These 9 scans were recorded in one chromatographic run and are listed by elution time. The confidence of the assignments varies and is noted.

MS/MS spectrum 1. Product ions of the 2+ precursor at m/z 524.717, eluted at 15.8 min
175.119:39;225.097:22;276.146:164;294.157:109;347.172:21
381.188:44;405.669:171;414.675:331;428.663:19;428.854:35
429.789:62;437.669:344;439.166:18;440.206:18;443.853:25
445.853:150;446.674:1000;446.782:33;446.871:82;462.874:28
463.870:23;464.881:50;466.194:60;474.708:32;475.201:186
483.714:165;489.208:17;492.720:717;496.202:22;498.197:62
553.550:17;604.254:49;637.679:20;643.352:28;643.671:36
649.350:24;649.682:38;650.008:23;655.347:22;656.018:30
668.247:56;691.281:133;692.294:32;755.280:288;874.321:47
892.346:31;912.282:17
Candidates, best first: {"GVHSM[Oxidation]C[Propionamide]GDR": "90%"}
Chemical formula: C39H65N15O15S2
Cleavages seen: 6 of 8
Identified fragments: 175.119 = y1, 225.097 = internal HS, 276.146 = b3-H2O, 294.157 = b3, 347.172 = y3, 381.188 = b4, 414.675 = y7-CH4SO++, 428.663 = b8-H2O++, 437.669 = b8++, 446.674 = y7++, 492.720 = parent-CH4SO++, 496.202 = y8++, 604.254 = y5-CH4SO, 668.247 = y5, 691.281 = y6-CH4SO, 755.280 = y6, 874.321 = b8, 892.346 = y7

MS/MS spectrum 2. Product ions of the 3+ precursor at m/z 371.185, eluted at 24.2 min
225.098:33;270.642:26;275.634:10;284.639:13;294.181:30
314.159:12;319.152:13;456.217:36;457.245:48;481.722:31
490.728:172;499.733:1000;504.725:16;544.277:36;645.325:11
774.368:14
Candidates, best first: {"ISHETSYFK": "99%"}
Chemical formula: C51H74N12O16
Cleavages seen: 7 of 8
Identified fragments: 225.098 = internal SH, 275.634 = b5-H2O++, 284.639 = b5++, 294.181 = y2, 314.159 = y5-H2O++, 319.152 = b6-H2O++, 456.217 = y7++, 457.245 = y3, 490.728 = y8-H2O++, 499.733 = y8++, 544.277 = y4, 645.325 = y5, 774.368 = y6

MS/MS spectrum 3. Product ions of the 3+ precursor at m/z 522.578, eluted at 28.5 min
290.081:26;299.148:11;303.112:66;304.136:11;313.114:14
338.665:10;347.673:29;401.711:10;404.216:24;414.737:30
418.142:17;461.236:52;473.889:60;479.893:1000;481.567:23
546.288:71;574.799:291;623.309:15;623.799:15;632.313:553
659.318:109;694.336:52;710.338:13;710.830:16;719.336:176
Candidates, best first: {"GAC[Propionamide]DGGLNIPHGNNR": "75%"}
Identified fragments: 290.081 = internal C[Propionamide]D, 299.148 = y5++, 303.112 = b3, 347.673 = y6++, 404.216 = y7++, 418.142 = b4, 461.236 = y8++, 479.893 = y13+++, 546.288 = y10++, 574.799 = y11++, 623.309 = y12-H2O++, 623.799 = y12-NH3++, 632.313 = y12++, 694.336 = y6, 710.338 = y13-H2O++, 710.830 = y13-NH3++, 719.336 = y13++

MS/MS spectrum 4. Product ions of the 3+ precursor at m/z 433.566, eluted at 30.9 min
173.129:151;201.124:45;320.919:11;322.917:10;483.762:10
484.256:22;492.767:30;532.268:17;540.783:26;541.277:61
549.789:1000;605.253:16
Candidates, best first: {"SINQFNHTLPK": "60%"}
Identified fragments: 173.129 = a2, 201.124 = b2, 483.762 = y8-H2O++, 484.256 = y8-NH3++, 492.767 = y8++, 540.783 = y9-H2O++, 541.277 = y9-NH3++, 549.789 = y9++

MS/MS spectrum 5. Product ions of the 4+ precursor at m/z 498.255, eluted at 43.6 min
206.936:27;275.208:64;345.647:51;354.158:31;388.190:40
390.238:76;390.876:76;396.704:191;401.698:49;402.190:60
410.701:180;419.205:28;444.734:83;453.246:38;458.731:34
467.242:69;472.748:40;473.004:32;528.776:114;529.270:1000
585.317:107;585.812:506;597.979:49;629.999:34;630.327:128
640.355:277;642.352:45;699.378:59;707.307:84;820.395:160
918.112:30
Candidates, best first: {"TPDHAANIIGYGNYIN[Deamidated]KK": "80%", "TPDHAANIIGYGN[Deamidated]YINKK": "10%"}
Identified fragments (top candidate): 275.208 = y2, 345.647 = b7-NH3++, 354.158 = b7++, 390.238 = y3, 390.876 = y10+++, 401.698 = b8-H2O++, 402.190 = b8-NH3++, 410.701 = b8++, 458.731 = b9-NH3++, 467.242 = b9++, 529.270 = y9++, 585.812 = y10++, 597.979 = y16+++, 630.327 = y17+++, 642.352 = y11++, 699.378 = y12++, 707.307 = b7, 820.395 = b8

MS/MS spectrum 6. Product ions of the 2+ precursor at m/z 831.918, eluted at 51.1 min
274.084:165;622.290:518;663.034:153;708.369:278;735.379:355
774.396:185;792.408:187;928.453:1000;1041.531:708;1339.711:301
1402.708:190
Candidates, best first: {"DHAANIIGYGNYINK": "90%"}
Chemical formula: C74H111N21O23
Cleavages seen: 6 of 14
Identified fragments: 622.290 = b6, 708.369 = y6, 735.379 = b7, 774.396 = y14++, 792.408 = b8, 928.453 = y8, 1041.531 = y9, 1339.711 = y12

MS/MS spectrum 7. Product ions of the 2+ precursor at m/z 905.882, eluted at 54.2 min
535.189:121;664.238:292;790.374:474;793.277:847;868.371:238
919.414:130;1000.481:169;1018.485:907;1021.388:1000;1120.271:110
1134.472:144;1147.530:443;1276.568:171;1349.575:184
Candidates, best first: {"TSC[Carbamidomethyl]ISQIEVEEQGNC[Carbamidomethyl]G": "90%"}
Chemical formula: C70H115N21O31S2
Cleavages seen: 7 of 15
Identified fragments: 535.189 = y5, 664.238 = y6, 790.374 = b7, 793.277 = y7, 919.414 = b8, 1000.481 = b9-H2O, 1018.485 = b9, 1021.388 = y9, 1134.472 = y10, 1147.530 = b10, 1276.568 = b11, 1349.575 = y12

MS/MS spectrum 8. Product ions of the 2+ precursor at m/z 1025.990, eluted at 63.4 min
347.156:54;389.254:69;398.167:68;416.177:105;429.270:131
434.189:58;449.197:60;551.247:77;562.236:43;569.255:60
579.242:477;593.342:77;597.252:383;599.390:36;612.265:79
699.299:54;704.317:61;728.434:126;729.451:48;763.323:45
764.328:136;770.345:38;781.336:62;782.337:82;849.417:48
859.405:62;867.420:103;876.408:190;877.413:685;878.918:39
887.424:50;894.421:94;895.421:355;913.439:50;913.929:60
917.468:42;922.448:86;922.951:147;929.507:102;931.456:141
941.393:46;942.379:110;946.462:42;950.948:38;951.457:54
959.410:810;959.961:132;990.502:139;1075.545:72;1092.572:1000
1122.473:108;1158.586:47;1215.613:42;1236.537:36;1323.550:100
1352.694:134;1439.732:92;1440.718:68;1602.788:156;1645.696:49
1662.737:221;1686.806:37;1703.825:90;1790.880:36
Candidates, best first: {"KFLPLESNYPYSYTSAGN": "99%"}
Chemical formula: C95H135N21O30
Cleavages seen: 13 of 17
Identified fragments: 389.254 = b3, 449.197 = y5, 599.390 = b5, 612.265 = y6, 699.299 = y7, 728.434 = b6, 887.424 = b15-NH3++, 922.448 = b16-H2O++, 922.951 = b16-NH3++, 929.507 = b8, 931.456 = b16++, 941.393 = y9-H2O, 942.379 = y9-NH3, 950.948 = b17-H2O++, 951.457 = b17-NH3++, 959.410 = y9, 959.961 = b17++, 1075.545 = b9-NH3, 1092.572 = b9, 1122.473 = y10, 1236.537 = y11, 1323.550 = y12, 1352.694 = b11, 1439.732 = b12, 1602.788 = b13, 1645.696 = y15-NH3, 1662.737 = y15, 1686.806 = b14-NH3, 1703.825 = b14, 1790.880 = b15

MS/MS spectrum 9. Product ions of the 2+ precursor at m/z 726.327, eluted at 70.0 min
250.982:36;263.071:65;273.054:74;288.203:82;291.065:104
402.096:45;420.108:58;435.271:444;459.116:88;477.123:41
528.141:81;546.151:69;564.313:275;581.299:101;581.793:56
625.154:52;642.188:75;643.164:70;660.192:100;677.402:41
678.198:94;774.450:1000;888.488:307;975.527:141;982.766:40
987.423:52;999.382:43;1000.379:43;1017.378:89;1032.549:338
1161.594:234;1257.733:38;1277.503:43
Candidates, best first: unknown

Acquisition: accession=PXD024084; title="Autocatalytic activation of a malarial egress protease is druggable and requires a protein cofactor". The sample was taken from Plasmodium falciparum 3D7. Experimental condition: material: schizonts (in human erythrocytes); extract: anti-HA immunoprecipitate, SDS-PAGE gel band; fraction: gel band H. The peptides result from digestion with trypsin. Acquired on Orbitrap Fusion Lumos with CID.